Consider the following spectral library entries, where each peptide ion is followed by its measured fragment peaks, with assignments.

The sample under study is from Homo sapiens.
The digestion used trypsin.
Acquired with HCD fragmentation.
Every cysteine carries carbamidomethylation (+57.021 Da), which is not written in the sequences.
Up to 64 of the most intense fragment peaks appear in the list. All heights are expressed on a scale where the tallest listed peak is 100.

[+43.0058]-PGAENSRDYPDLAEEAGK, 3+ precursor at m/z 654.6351
102.0556	21	imm. E
113.0717	61	a1
119.0498	16	?
120.0815	52	?
129.1028	88	y1-H2O
130.0867	39	y1-NH3
136.0634	19	?
136.0762	87	imm. Y
141.0662	35	b1
147.1133	69	y1
157.1342	17	?
169.1341	20	?
180.1025	100	?
197.1291	38	?
198.0878	79	b2
201.1243	19	?
204.1352	34	y2
213.0877	18	?
215.1395	19	?
228.1349	14	?
233.1317	28	?
244.0999	14	?
258.1454	19	y3-NH3
261.1273	52	?
269.1255	23	b3
275.1713	27	y3
345.1046	15	?
363.1873	13	?
390.1702	15	?
404.2144	16	y4
443.2079	27	?
465.2331	16	y9 2+
492.2324	14	?
518.2943	19	?
533.2574	16	y5
599.2615	14	?
604.2918	24	y6
610.3013	37	?
617.3657	21	?
621.2734	33	?
623.3038	28	?
623.8086	31	?
629.2982	37	?
640.3015	28	?
648.9642	33	parent-NH3 3+
717.3766	15	y7
734.3585	39	?
746.3890	13	?
780.4333	23	?
782.8651	17	y14 2+
833.4283	32	?
838.8894	14	?
839.3794	15	?
847.3973	22	y15 2+
847.8948	38	y15 2+ isotope
848.3854	15	?
883.4072	19	?
911.4173	45	y17 2+
911.9190	56	y17 2+ isotope
920.4368	36	?
929.4537	21	y9
967.4106	15	?
1033.4292	14	b9
1049.4882	78	?
Confidence: 99%